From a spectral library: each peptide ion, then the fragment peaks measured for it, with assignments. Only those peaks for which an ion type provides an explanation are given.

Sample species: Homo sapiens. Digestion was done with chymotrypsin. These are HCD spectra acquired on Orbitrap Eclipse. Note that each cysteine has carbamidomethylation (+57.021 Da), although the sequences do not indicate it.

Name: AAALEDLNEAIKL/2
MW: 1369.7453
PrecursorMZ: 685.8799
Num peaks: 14
143.08 56 b2
214.12 99 b3
260.20 52 y2
299.21 16 a4
315.13 11 int(NEA)
327.20 15 b4
428.22 12 int(LNEA)
444.32 13 y4
800.49 18 y7
915.52 57 y8
1026.55 12 y9-H2O
1044.56 100 y9
1157.64 37 y10
1228.68 22 y11
Certainty: confident, 99%

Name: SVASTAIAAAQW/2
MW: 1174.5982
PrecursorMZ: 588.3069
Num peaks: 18
159.09 36 imm(W)
159.11 89 a2
187.11 63 b2
205.10 100 y1
256.17 19 int(AIA)
258.14 24 b3
271.14 19 int(AAQ)
315.15 54 y2-H2O
316.13 60 y2-NH3
333.15 18 y2
342.18 15 int(AAAQ)
387.17 15 y3-NH3
499.25 44 b6-H2O
612.33 21 b7-H2O
630.34 16 b7
683.37 21 b8-H2O
772.41 20 b9
813.42 25 y8-H2O
Certainty: confident, 99%

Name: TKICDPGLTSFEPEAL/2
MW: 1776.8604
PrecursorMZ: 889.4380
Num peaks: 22
120.08 15 imm(F)
132.10 9 y1
203.14 15 y2
230.15 11 b2
268.16 9 int(PGL)
298.14 55 int(PEA)
325.22 10 b3-H2O
369.21 7 int(PGLT)
411.22 12 y4-H2O
429.23 100 y4
503.27 7 b4
618.29 30 b5
772.37 8 b7
867.43 10 b8-H2O
885.45 21 b8
986.50 21 b9
1055.52 8 b10-H2O
1073.53 14 b10
1220.60 13 b11
1321.65 8 a12
1331.63 15 b12-H2O
1349.64 60 b12
Certainty: confident, 99%